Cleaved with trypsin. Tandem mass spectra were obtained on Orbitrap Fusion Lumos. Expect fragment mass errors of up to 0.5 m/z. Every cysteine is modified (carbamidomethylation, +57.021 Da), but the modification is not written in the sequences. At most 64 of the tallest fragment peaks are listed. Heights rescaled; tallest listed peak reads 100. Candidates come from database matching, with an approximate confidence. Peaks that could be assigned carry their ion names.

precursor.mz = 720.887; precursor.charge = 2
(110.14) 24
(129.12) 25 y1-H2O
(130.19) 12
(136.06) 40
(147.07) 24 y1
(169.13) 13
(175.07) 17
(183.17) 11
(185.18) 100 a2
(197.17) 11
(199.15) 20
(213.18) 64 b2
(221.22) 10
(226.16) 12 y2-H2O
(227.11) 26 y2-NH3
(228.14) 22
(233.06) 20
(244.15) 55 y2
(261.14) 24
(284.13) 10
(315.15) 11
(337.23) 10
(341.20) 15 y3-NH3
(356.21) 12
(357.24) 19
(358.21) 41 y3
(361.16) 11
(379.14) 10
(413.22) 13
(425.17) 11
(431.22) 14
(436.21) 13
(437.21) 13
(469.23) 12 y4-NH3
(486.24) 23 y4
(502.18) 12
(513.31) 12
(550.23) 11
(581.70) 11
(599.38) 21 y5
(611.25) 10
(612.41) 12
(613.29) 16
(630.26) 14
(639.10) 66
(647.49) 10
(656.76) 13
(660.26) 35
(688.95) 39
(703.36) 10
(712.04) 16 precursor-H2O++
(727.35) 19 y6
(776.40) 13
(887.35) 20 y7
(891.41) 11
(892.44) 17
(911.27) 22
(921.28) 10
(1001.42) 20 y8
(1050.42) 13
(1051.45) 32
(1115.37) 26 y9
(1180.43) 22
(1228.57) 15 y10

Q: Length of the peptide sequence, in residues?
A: It contains 12 residues.

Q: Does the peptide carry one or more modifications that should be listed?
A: No, nothing to report.

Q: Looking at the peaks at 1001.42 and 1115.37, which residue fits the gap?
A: Peak-to-peak difference 113.95; matches asparagine (N), residue mass 114.04.

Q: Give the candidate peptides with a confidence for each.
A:
#1 IVLNNCQLQNPK - 99%

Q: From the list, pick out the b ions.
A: b2.

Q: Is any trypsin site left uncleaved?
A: The peptide contains none.